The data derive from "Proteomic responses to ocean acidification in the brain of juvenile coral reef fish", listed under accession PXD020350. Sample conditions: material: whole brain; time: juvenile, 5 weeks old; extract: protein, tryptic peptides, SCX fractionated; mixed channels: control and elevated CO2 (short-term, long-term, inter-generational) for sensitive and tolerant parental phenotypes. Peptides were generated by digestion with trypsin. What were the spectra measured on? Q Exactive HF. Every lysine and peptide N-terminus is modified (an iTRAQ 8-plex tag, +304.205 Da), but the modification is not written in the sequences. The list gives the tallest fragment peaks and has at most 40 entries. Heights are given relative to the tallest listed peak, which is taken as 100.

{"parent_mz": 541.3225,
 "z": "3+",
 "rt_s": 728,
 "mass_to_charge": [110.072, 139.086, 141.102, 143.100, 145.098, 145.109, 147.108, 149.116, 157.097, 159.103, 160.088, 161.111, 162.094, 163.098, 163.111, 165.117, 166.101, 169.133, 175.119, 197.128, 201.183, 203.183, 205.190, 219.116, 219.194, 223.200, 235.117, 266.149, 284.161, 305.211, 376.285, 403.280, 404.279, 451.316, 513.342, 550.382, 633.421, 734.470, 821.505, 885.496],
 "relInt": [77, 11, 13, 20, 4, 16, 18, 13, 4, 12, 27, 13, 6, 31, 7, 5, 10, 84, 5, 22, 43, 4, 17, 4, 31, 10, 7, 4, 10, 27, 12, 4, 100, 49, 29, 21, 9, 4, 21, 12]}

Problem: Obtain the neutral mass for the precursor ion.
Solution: The expression (m/z − 1.00728) × 3 evaluates to 1620.946 Da.

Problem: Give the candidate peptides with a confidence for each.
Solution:
- VHPVSTM[Oxidation]VK (95%)

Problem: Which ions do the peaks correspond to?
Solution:
ion	m/z
immonium H	110.072
PVS-H2O internal	266.149
PVS internal	284.161
tag ion	305.211
a1	376.285
b1	404.279
y1	451.316
a2	513.342
y2	550.382
y3-CH4SO	633.421
y4-CH4SO	734.470
y5-CH4SO	821.505
y5	885.496

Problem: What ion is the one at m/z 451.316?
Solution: m/z: 451.316 | Ion: y1 | Description: the last residue (K), charge 1+